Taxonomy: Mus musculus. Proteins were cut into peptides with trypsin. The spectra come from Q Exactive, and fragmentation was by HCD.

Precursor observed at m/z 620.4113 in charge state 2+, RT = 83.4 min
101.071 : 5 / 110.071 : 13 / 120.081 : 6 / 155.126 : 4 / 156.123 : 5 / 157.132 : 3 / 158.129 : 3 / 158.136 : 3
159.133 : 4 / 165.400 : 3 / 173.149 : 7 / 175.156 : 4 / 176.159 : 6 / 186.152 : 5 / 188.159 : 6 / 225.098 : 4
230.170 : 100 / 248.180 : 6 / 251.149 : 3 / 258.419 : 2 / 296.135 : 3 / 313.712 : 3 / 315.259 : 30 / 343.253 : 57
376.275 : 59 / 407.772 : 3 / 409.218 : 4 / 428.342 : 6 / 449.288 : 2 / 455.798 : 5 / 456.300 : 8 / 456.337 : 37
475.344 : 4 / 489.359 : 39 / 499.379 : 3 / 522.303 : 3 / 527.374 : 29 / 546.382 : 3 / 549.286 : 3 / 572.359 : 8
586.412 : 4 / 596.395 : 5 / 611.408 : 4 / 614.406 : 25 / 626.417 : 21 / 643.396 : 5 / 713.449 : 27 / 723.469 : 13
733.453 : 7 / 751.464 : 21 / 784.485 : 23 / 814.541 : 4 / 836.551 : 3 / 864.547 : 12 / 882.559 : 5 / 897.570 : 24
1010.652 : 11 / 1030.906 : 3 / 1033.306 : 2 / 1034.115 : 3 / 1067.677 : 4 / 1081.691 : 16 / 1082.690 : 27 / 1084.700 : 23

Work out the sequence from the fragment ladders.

The precursor at m/z 620.4113 with charge 2+ has a neutral mass of 1238.808 Da.

Stepping through the y ions from the C-terminus, beginning from water plus a proton (19.018):
y1 376.275: +357.257 = K(+229.16)
y2 489.359: +113.084 = L/I
y3 626.417: +137.058 = H
y4 713.449: +87.032 = S
y5 784.485: +71.036 = A
y6 897.570: +113.085 = L/I
Last y -> MH+ (whole peptide): 342.25 = L/I with the terminal +229.16

The b ions, taken from the N-terminus, build up from a proton (1.007):
b1 343.253: +342.246 = L/I with the terminal +229.16
b2 456.337: +113.084 = L/I
b3 527.374: +71.037 = A
b4 614.406: +87.032 = S
b5 751.464: +137.058 = H
b6 864.547: +113.083 = L/I
Delta mass, final b ion to full peptide (MH+ minus water): 357.26 = K(+229.16)

Matched peptide: [TMT6plex]-LLASHLK[TMT6plex]. Calculated mass: 1238.812 Da. Telling L from I takes more than these masses.

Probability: 99%
Peak annotations: 110.071 (immonium H), 225.098 (SH internal), 230.170 (cleaved tag), 251.149 (HL internal), 296.135 (ASH internal), 315.259 (a1), 343.253 (b1), 376.275 (y1), 409.218 (LASH internal), 428.342 (a2), 449.288 (y6^2), 456.337 (b2), 489.359 (y2), 499.379 (a3), 527.374 (b3), 586.412 (a4), 596.395 (b4-H2O), 611.408 (prec-H2O^2), 614.406 (b4), 626.417 (y3), 713.449 (y4), 723.469 (a5), 733.453 (b5-H2O), 751.464 (b5), 784.485 (y5), 836.551 (a6), 864.547 (b6), 897.570 (y6)